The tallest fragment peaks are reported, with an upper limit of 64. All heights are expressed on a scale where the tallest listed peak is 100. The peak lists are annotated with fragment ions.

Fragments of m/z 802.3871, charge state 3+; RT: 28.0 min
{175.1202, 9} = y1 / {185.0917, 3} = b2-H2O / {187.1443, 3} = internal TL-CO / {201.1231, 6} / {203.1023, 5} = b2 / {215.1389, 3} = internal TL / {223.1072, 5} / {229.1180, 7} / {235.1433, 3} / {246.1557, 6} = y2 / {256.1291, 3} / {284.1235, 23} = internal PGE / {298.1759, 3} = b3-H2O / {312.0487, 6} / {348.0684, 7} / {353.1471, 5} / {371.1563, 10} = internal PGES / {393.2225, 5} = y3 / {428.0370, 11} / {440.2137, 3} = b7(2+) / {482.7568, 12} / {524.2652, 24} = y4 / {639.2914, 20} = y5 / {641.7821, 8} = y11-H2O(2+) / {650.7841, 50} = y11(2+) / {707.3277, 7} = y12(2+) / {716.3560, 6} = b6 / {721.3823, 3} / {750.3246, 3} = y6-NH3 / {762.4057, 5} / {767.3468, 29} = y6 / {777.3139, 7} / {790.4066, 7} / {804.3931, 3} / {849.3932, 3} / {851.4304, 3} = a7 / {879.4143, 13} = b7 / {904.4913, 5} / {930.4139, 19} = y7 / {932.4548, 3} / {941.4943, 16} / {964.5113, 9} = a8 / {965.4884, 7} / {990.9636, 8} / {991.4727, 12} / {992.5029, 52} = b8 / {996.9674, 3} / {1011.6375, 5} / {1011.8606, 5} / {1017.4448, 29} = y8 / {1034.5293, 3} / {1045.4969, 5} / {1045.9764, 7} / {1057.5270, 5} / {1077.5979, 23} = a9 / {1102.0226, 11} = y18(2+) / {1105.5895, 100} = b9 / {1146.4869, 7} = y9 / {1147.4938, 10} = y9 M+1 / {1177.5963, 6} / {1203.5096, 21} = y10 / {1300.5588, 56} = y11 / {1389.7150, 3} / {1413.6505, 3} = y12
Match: TTLEDRYLLPGESYQDMFAR - confident
Modified residues: none
Formula: C106H161N27O35S
Calculated monoisotopic mass: 2404.1369 Da
Matched intensity: 76%
Source protein: Ribonucleoside-diphosphate reductase (CCNA_03607, A0A0H3CC10)
Position in protein: 52-71
Organism: Caulobacter vibrioides
Observed mass: 2404.139 Da
Residues whose order the peaks leave open: L3-R6

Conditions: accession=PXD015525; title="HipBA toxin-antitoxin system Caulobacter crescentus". Taxon: Caulobacter vibrioides NA1000. Sample details: strain: NA1000; material: cells; genotype: wild type; time: exponential phase; medium: PYE; extract: SCX fraction, IMAC phosphopeptide enrichment. Peptides were produced with trypsin as the protease. The fragmentation method was HCD, and the measurements were made on Q Exactive.